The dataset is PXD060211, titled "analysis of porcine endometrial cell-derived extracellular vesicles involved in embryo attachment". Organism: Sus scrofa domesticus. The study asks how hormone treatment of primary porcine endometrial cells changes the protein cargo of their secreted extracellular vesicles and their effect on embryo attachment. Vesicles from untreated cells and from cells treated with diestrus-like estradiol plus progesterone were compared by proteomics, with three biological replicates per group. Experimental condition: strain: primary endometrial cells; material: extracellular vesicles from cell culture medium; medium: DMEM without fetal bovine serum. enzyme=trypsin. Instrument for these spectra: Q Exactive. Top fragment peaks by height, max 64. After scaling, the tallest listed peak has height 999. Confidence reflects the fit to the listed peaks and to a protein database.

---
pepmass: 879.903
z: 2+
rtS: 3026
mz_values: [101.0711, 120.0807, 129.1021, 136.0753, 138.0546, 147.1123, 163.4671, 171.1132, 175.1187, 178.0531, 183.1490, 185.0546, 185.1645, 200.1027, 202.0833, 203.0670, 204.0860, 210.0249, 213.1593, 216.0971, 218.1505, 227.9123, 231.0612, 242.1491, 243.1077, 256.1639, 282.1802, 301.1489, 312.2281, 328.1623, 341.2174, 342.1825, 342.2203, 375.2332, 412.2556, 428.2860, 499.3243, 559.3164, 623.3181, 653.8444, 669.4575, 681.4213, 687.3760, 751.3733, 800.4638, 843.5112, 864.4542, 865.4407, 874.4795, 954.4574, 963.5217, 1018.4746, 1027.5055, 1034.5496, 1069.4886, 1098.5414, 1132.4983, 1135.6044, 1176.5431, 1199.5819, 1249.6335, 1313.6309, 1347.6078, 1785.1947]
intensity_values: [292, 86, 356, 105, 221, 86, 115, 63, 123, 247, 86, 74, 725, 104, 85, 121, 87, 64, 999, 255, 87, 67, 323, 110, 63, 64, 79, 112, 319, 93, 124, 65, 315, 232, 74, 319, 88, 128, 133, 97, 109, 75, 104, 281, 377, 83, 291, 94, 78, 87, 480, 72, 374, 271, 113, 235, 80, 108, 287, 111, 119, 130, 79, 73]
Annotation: 175.1187 y1 +R | 375.2332 y3 +SL | 623.3181 y5 +M(ox)T | 751.3733 y6 +Q | 864.4542 y7 +L | 1027.5055 y8 +Y | 1098.5414 y9 +A | 1199.5819 y10 +T | 1313.6309 y11 +N | 231.0612 b2 +DD | 559.3164 y5-64 | 687.3760 y6-64 | 800.4638 y7-64 | 963.5217 y8-64 | 1135.6044 y10-64 | 203.0670 a2 | 101.0711 imm Q | 136.0753 imm Y
First choice: DDSQNTAYLQM(ox)TSLR
Match probability: 0.99
Elemental formula: C71H115N21O29S | Calculated monoisotopic mass: 1757.7890 Da | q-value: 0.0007 | Order taken from the database: S3-Q4, M11-T12, S13-L14